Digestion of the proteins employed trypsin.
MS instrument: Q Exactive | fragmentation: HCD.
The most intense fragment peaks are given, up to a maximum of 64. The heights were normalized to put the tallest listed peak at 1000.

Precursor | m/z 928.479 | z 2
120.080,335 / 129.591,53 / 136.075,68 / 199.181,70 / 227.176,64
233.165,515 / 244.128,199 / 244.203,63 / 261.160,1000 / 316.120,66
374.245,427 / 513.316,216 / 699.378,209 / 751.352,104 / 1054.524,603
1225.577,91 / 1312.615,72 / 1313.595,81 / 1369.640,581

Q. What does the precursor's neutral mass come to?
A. Mass (neutral) 1854.943 Da, computed as (m/z − 1.00728) × 2.

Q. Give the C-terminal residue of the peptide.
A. Glutamine, symbol Q.

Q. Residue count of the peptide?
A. It has 17 residues.

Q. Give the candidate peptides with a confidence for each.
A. FILIGSGNPEEGELRPQ [high, 99%]

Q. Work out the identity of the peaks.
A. 244.128: y2, 513.316: y4, 699.378: y6, 1054.524: y9, 1225.577: y11, 1312.615: y12, 1369.640: y13, 261.160: b2, 374.245: b3, 233.165: a2, 199.181: internal IL-CO, 227.176: internal IL, 120.080: immonium F

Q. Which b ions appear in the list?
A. b2 and b3.